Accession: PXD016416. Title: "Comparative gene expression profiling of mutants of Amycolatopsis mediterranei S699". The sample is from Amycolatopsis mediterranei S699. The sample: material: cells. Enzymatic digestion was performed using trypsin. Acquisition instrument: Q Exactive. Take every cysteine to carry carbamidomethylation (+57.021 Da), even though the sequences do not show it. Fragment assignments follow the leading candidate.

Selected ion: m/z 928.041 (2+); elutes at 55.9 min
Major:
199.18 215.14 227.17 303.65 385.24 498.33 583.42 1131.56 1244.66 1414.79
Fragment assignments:
- a2, 199.18
- internal IT, 215.14
- b2, 227.17
- internal LITG, 385.24
- b5, 498.33
- y11, 1131.56
- y12, 1244.66
Sequence: LLITGIITDASLAFHAAK [highly likely]
Theoretical neutral mass: 1854.0615 Da; Protein: Enoyl-[acyl-carrier-protein] reductase [NADH] (RAM_25150, A0A9R0NZJ6); Protein positions: 10-27; Protein's organism: Amycolatopsis mediterranei; Observed mass: 1854.067 Da